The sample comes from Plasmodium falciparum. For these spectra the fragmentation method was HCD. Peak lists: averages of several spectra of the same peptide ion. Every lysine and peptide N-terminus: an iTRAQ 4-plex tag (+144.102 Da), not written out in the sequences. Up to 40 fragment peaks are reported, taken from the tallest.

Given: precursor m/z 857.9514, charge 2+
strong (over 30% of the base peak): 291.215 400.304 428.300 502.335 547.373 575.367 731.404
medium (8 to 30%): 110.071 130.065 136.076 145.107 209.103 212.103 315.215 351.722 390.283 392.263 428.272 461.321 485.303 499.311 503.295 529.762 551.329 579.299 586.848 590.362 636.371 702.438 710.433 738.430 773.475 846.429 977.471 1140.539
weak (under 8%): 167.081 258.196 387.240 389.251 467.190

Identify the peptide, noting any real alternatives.
IGLFYMDNDLITR
Est. probability: 99%

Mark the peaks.
389.251 -> y3, 502.335 -> y4, 731.404 -> y6, 846.429 -> y7, 977.471 -> y8, 1140.539 -> y9, 258.196 -> b1, 315.215 -> b2, 428.300 -> b3, 575.367 -> b4, 738.430 -> b5, 485.303 -> y4-NH3, 400.304 -> a3, 547.373 -> a4, 710.433 -> a5, 136.076 -> Imm-Y, 145.107 -> whole tag

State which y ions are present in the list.
y3, y4, y6, y7, y8 and y9.